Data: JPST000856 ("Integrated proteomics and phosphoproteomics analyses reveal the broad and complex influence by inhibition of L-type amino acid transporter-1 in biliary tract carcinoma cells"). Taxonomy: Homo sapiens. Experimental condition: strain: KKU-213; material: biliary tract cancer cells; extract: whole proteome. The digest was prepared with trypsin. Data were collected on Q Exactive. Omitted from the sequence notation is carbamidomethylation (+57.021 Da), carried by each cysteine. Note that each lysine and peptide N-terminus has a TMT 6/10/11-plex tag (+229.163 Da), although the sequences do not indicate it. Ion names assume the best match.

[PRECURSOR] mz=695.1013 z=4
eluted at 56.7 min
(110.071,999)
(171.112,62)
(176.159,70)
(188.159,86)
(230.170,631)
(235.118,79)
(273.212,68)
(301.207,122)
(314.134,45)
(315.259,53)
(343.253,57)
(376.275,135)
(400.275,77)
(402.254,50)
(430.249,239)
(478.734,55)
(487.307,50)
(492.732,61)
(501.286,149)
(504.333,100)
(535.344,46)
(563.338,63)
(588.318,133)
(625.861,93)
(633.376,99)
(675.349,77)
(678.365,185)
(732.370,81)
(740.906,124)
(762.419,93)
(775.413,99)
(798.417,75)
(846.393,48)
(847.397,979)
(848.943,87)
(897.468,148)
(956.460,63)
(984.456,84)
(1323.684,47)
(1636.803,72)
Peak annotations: 110.071 = H immonium | 230.170 = intact tag | 235.118 = HP internal | 273.212 = a1 | 301.207 = b1 | 314.134 = PTD internal | 376.275 = y1 | 402.254 = a2 | 430.249 = b2 | 487.307 = y2-NH3 | 492.732 = b8(2+) | 501.286 = b3 | 504.333 = y2 | 588.318 = b4 | 625.861 = y6(2+) | 633.376 = y3 | 675.349 = b5 | 732.370 = b6 | 740.906 = y8(2+) | 762.419 = y4 | 798.417 = y9(2+) | 847.397 = b7 | 848.943 = y10(2+) | 897.468 = y11(2+) | 956.460 = a8 | 984.456 = b8
Interpretation: AEASSGDHPTDTEMKEEQK
Estimated probability: 0.99
Chemical formula: C107[13C]12H192N27[15N]3O43S; Theoretical neutral mass: 2776.3794 Da; Intensity explained: 83%; Backbone bonds with an ion: 16 of 18; Protein: Peptidyl-prolyl cis-trans isomerase FKBP4 (FKBP4, Q02790); Taxon: Homo sapiens